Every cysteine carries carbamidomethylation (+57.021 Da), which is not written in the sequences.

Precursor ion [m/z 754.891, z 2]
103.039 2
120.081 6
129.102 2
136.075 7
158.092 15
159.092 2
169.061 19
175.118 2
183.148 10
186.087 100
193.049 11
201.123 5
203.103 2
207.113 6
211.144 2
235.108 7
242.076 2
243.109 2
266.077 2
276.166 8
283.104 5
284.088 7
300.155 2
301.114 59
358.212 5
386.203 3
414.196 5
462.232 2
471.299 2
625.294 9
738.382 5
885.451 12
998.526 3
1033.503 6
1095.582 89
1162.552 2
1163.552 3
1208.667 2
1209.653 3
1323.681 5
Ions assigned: 186.09: b2; 1095.58: y9; 301.11: b3; 169.06: b2-NH3; 158.09: a2; 885.45: y7; 183.15: int IP-CO; 625.29: y5; 276.17: y2; 284.09: b3-NH3; 136.08: Imm-Y; 120.08: Imm-F; 414.20: b4; 738.38: y6; 283.10: b3-H2O; 1323.68: y11; 358.21: int PIF; 998.53: y8; 386.20: a4; 462.23: y4; 175.12: y1; 211.14: int IP; 1208.67: y10; 471.30: int IPIF; 300.16: int AN(deam)I
Hits:
1. NAN(deam)IPIFLYGETR | 0.99
Elemental formula: C69H105N17O21; Monoisotopic mass: 1507.7671 Da; Explained intensity: 88%; Measured neutral mass: 1507.767 Da; Order not shown by the fragments: N1-A2, G10-E11

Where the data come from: The proteins underwent trypsin digestion. Instrument: Q Exactive HF, HCD.